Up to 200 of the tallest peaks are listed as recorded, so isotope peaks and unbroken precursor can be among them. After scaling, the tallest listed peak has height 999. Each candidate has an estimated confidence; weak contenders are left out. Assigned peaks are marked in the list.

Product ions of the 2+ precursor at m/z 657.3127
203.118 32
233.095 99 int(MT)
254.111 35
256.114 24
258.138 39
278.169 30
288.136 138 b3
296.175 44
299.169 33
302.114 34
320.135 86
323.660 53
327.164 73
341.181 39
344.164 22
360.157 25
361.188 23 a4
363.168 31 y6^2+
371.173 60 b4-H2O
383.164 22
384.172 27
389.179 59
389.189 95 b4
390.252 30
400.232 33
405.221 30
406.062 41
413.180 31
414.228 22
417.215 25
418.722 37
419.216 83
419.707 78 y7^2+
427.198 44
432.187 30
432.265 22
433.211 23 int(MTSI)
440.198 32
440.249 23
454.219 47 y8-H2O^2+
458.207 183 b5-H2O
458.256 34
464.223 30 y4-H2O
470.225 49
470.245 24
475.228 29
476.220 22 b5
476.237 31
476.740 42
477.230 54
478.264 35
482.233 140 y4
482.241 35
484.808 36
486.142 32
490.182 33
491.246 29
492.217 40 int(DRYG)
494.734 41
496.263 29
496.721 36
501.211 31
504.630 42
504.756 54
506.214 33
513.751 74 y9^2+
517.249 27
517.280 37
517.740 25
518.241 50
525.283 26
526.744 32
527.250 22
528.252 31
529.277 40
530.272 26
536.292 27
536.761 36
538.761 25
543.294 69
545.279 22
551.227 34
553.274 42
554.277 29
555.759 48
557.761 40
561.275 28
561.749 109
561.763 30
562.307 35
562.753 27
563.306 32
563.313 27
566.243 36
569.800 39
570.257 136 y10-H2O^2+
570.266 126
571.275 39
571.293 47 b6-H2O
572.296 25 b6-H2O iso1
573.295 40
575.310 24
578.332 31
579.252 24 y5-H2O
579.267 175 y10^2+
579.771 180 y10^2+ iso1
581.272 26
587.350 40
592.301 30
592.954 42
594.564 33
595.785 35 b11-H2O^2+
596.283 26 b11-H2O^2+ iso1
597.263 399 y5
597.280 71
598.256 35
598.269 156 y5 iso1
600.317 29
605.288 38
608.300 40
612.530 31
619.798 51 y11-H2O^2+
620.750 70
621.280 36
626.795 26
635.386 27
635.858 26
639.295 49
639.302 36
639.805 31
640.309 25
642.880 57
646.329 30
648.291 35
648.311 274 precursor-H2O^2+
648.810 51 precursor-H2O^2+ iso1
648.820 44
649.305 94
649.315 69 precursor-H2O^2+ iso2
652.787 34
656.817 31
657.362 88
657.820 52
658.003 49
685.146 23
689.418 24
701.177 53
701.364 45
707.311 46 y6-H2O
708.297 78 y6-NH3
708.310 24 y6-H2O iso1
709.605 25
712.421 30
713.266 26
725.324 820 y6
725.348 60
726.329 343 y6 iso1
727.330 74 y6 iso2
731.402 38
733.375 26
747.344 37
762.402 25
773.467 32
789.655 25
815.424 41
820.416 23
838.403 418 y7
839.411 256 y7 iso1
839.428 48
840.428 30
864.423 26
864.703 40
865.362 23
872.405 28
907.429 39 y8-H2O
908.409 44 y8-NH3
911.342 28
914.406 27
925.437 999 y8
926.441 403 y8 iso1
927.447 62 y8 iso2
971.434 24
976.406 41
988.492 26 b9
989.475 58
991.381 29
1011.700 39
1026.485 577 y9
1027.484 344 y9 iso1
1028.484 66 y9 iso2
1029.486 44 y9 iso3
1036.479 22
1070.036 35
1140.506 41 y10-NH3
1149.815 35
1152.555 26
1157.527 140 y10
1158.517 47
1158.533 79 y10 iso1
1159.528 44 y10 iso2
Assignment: GVMTSIQDRYGS, very high
Modifications: none | Formula: C54H88N16O20S | Theoretical neutral mass: 1312.6082 Da | Precursor mass error: +2.1 ppm | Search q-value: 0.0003 | Species: Mus musculus | Measured neutral mass: 1312.611 Da | Order not shown by the fragments: G1-V2, Y10-S12

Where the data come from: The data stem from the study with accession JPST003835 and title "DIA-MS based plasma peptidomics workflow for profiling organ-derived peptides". Biological source: Mus musculus. The sample: material: pancreas; extract: endogenous peptide extract. Enzyme field: none; sample not digested. Data were collected on timsTOF HT.